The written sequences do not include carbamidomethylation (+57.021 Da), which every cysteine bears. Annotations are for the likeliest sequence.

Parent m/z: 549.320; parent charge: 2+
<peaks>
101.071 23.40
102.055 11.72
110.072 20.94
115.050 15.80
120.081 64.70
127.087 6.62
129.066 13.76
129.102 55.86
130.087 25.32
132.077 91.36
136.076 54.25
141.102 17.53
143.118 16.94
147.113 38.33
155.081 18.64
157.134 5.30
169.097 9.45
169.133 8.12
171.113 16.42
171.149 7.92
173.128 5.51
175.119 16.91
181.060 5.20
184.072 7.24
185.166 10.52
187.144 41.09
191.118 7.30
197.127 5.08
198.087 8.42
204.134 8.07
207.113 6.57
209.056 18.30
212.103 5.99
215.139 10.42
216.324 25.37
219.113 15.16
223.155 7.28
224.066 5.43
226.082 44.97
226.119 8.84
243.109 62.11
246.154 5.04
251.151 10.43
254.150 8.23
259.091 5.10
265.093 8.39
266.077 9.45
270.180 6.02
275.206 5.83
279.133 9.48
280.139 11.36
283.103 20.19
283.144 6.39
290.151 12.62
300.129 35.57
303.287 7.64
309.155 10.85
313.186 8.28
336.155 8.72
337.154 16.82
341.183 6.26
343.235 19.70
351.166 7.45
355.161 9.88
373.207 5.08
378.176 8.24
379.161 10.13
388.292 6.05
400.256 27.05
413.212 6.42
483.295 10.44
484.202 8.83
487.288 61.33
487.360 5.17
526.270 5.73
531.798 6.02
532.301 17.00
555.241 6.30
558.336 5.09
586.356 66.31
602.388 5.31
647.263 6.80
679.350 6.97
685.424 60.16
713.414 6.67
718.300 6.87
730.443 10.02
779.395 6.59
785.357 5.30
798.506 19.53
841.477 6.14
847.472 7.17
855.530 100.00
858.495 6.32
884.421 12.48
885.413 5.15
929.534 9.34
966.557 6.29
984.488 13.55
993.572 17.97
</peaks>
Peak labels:
m/z 101.071: immonium Q
m/z 129.102: y1-H2O
m/z 130.087: y1-NH3
m/z 147.113: y1
m/z 226.082: b2-NH3
m/z 243.109: b2
m/z 254.150: internal GPV
m/z 270.180: internal GLV
m/z 283.103: b3-NH3
m/z 300.129: b3
m/z 341.183: internal VSGP
m/z 343.235: y3
m/z 400.256: y4
m/z 413.212: b4
m/z 483.295: y10-H2O(2+)
m/z 487.288: y5
m/z 586.356: y6
m/z 685.424: y7
m/z 798.506: y8
m/z 855.530: y9
m/z 966.557: y10-NH3
Interpretation: NQGLVVSGPVK
Reliability: 0.99
PTMs: none; Cleavages seen: 8 of 10; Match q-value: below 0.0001; Observed mass: 1096.625 Da; Stretches of unproven order: N1-Q2, P9-V10
Probably mixed in: APGAEEYAQQDVLKK (3+, m/z 549.62): b2 169.097, b3 226.119, y2 275.206, y3 388.292, y4 487.360, b6 555.241, y5 602.388, b7 718.300, y6 730.443

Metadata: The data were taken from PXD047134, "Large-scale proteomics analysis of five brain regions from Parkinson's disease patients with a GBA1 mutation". Sample species: Homo sapiens. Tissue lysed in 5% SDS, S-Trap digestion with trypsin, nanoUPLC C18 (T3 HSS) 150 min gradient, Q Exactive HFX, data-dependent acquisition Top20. Peptides were produced with trypsin as the protease. The technique used to fragment the peptides was HCD.